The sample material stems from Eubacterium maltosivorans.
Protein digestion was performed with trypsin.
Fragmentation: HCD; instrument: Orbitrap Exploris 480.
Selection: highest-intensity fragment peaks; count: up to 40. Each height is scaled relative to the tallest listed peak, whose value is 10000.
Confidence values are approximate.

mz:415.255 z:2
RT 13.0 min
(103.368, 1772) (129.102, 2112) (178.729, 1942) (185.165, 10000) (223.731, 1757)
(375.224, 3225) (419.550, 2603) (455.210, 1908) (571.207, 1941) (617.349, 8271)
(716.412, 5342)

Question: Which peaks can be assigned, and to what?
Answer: 375.224 y3 +VEK; 617.349 y5 +EI; 716.412 y6 +V; 129.102 y1-H2O; 185.165 a2

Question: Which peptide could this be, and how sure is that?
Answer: LVEIVEK
Chance of being right: 95%

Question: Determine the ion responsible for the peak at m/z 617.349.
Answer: mz=617.349; ion=y5; description=the last 5 residues (EIVEK), charge 1+

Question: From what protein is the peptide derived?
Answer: Small ribosomal subunit protein uS17 (rpsQ, A0A4P9C8B3), residues 77 to 83.

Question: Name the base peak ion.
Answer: The peak at m/z 185.165 belongs to a2, i.e. the first 2 residues (LV), charge 1+, minus CO.